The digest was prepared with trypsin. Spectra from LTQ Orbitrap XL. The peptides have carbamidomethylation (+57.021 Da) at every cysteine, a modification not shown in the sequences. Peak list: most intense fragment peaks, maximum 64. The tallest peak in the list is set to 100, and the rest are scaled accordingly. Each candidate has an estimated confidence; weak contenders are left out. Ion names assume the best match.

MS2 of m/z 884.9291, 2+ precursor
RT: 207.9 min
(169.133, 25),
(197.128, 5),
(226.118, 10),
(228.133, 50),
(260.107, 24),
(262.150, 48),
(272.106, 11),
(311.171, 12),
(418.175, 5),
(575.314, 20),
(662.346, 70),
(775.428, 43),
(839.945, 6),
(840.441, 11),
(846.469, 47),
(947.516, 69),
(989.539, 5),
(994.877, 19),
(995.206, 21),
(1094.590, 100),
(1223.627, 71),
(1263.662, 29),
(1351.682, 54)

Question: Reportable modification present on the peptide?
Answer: No, there is none to report.

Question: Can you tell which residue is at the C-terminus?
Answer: R (arginine).

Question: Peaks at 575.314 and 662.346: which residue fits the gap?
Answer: Peak-to-peak difference 87.032; matches serine (S), residue mass 87.032.

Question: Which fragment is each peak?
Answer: y5 = 575.31, y6 = 662.35, y7 = 775.43, y8 = 846.47, y9 = 947.52, y10 = 1094.59, y11 = 1223.63, y12 = 1351.68, b4 = 418.18, b3-H2O = 272.11, internal-MQ = 260.11

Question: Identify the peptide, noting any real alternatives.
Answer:
1) ASMQQEFTALSGELTR: 99%